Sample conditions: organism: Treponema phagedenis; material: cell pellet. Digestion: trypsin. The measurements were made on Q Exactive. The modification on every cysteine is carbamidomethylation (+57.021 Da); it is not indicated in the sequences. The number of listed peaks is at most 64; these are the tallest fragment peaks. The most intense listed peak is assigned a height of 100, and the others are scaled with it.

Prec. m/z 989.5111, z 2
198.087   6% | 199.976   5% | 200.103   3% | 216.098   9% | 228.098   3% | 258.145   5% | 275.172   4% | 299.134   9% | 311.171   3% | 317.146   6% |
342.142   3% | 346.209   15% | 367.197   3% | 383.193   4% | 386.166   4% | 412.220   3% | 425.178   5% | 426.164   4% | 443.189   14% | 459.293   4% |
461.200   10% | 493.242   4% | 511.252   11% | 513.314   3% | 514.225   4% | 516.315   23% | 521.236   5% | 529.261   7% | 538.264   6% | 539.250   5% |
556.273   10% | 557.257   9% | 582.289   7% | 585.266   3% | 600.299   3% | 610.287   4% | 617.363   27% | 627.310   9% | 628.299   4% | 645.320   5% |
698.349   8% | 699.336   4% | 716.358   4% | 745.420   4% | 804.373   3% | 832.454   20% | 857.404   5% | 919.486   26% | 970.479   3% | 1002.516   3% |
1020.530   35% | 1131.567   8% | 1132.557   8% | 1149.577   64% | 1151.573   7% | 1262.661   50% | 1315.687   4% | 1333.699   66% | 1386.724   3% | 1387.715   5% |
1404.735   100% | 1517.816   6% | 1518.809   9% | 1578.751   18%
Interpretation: GSTNTIAAIETSSQTGLAQK 99%
Modified residues: none
Chemical formula: C81H140N24O33
Calculated monoisotopic mass: 1977.0015 Da
Matched intensity: 82%
Bond coverage: 14 of 19
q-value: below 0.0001
Order not shown by the fragments: G1-T5, Q19-K20
Fragment assignments: y14 1404.735, y13 1333.699, y11 1149.577, y12 1262.661, y10 1020.530, y6 617.363, y9 919.486, y5 516.315, y8 832.454, y3 346.209, b5-H2O 443.189, b6-H2O 556.273, b5 461.200, b6-NH3 557.257, b7-H2O 627.310, internal-TN 216.098, internal-TNT-H2O 299.134, y15+i 1518.809, b8-H2O 698.349, y11-NH3 1132.557, y11-H2O 1131.567, internal-TN-H2O 198.087, internal-TNT 317.146, y15 1517.816, y14-NH3 1387.715, b7 645.320, y2-NH3 258.145, y4 459.293, y13-H2O 1315.687, b8-NH3 699.336, y7 745.420, b7-NH3 628.299, y2 275.172, b8 716.358, b3-H2O 228.098, b4-H2O 342.142, internal-AQ 200.103, y14-H2O 1386.724, y10-H2O 1002.516